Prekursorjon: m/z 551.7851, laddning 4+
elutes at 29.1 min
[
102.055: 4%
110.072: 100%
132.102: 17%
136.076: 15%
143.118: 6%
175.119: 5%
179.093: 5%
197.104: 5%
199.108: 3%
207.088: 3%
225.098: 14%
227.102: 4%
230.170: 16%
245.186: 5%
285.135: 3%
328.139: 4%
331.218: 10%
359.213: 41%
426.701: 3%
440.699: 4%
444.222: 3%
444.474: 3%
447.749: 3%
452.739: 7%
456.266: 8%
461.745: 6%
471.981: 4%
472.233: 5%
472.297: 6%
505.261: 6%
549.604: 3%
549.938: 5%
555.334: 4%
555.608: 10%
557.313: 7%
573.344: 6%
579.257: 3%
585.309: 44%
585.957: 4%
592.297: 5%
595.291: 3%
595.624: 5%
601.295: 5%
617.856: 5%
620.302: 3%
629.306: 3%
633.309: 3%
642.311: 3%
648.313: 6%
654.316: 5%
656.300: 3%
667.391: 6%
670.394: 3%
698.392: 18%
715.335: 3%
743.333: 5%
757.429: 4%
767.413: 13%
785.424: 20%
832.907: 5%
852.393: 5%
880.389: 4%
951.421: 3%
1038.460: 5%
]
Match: [+229.1629]-EPELSHSGSERPEHTGLL (prob. 0.99)
Formula: C91[13C]4H151N26[15N]O33
Protein match: Basal cell adhesion molecule (Bcam, Q9R069)
Measured neutral mass: 2203.111 Da
Labelled peaks: 102.06 immonium E; 110.07 immonium H; 132.10 y1; 197.10 int SH-CO; 199.11 int PE-CO; 207.09 int SH-H2O; 225.10 int SH; 227.10 int PE; 230.17 tag ion; 245.19 y2; 331.22 a1; 359.21 b1; 452.74 b6-H2O++; 456.27 b2; 461.75 b6++; 505.26 b7++; 555.61 b13+++; 557.31 a3; 585.31 b3; 601.30 b14+++; 633.31 y12-NH3++; 670.39 a4; 698.39 b4; 757.43 a5; 767.41 b5-H2O; 785.42 b5; 832.91 b13++

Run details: The biological material was derived from Mus musculus. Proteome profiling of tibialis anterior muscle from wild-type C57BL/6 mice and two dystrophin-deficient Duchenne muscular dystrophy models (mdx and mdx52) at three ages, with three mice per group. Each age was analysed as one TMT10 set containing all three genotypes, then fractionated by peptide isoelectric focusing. The sample: strain: C57BL/6 background; material: tibialis anterior muscle; health: mixed: healthy and Duchenne muscular dystrophy models; multiplexed genotypes: wild type, mdx, mdx52 (3 mice each); fraction: IEF fraction 67. Proteolytic enzyme: trypsin. Recorded with HCD fragmentation (instrument: Q Exactive).